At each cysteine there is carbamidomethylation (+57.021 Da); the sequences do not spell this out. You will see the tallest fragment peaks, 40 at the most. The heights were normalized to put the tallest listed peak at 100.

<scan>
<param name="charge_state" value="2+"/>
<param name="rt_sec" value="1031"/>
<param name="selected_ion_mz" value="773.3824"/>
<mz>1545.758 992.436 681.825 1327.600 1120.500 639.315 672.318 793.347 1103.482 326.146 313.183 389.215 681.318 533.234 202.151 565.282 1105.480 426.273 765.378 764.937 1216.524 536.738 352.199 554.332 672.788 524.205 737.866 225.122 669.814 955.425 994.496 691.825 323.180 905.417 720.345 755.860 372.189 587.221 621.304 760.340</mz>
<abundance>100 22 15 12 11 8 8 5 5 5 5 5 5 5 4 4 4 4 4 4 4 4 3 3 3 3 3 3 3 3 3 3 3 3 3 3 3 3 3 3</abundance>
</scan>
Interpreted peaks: 389.215 is y3 +QNK; 639.315 is y5 +SY; 905.417 is y7 +EH; 992.436 is y8 +S; 1120.500 is y9 +Q; 681.318 is y11++ +QL; 737.866 is y12++ +L; 313.183 is b3 +ALQ; 426.273 is b4 +L; 554.332 is b5 +Q; 994.496 is b9; 372.189 is y3-NH3; 621.304 is y5-H2O; 1103.482 is y9-NH3; 672.318 is y11-H2O++; 691.825 is b12-NH3++; 1545.758 is precursor
Sequence: ALQLQSEHSYQNK - firm
Mods: none
Molecular formula: C66H104N20O23
Theoretical neutral mass: 1544.7583 Da
Precursor error: -5.2 ppm
Intensity explained: 65%
Measured neutral mass: 1544.750 Da
Order taken from the database: E7-H8, Q11-K13

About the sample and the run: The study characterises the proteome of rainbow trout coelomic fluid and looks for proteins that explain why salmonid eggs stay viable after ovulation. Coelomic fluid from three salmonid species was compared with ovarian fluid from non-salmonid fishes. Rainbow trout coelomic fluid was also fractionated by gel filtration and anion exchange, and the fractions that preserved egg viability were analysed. Protease: trypsin. Instrument used: timsTOF Pro.